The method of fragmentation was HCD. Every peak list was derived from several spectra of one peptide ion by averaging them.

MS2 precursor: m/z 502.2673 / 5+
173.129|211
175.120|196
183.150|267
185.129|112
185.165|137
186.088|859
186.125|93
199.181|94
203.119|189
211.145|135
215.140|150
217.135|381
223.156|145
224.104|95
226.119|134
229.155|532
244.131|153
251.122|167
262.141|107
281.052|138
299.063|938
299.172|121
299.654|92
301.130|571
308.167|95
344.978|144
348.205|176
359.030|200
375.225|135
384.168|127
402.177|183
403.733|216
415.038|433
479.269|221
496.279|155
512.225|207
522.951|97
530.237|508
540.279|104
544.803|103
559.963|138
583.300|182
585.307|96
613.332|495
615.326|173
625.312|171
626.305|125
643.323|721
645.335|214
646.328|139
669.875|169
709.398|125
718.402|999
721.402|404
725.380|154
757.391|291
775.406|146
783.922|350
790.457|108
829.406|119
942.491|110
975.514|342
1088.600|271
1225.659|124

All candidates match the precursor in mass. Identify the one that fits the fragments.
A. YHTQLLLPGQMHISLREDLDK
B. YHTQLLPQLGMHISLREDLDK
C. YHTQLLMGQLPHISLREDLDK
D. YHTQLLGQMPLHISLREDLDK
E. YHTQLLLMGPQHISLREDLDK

Final answer: D, YHTQLLGQMPLHISLREDLDK. The b and y ion matches total 12 for A, 12 for B, 14 for C, 16 for D and 12 for E.

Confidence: 99%
Identified fragments: 718.402 y12++ | 186.088 int. GQ | 643.323 b5 | 301.130 b2 | 530.237 b4 | 613.332 y10++ | 783.922 y13++ | 975.514 y8 | 757.391 y6-H2O | 1088.600 y9 | 183.150 int. PL-CO | 479.269 y12+++ | 512.225 b4-H2O | 402.177 b3 | 348.205 int. PLH | 615.326 a5 | 625.312 b5-H2O | 669.875 y11++ | 244.131 y2-H2O | 375.225 y3 | 211.145 int. PL | 384.168 b3-H2O | 709.398 y12-H2O++ | 626.305 b5-H2O isotope | 1225.659 y10 | 299.172 int. LGQ | 262.141 y2 | 544.803 y9++ | 522.951 y13+++